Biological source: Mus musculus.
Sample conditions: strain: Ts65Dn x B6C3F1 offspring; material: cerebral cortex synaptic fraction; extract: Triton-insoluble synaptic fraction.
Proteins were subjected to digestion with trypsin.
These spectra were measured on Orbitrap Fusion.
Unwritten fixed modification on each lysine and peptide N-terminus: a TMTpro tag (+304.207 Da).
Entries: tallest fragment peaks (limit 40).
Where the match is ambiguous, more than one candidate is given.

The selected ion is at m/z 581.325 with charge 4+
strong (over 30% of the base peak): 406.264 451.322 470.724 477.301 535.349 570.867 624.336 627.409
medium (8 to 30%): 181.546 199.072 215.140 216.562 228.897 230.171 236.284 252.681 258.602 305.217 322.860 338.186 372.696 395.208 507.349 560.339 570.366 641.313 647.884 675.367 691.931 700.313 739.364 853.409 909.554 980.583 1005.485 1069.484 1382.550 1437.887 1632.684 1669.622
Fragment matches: 305.217 -> intact tag, 406.264 -> b1, 451.322 -> y1, 477.301 -> b2, 535.349 -> y4++, 560.339 -> b3-CH4SO, 570.867 -> y5++, 624.336 -> b3, 627.409 -> y6++, 675.367 -> b4-CH4SO, 691.931 -> y7++, 739.364 -> b4, 853.409 -> b5, 1005.485 -> b7-CH4SO, 1069.484 -> b7
Ranking:
1. TAM[+15.9949]DNSEIAGEKK: high, 99%
Chemical formula: C80[13C]21H171N19[15N]6O33S
Theoretical neutral mass: 2321.2718 Da
Intensity explained: 61%
Bond coverage: 10 of 12
From protein: MICOS complex subunit Mic60 (Immt, Q8CAQ8)
Measured neutral mass: 2321.271 Da
Order taken from the database: G10-K12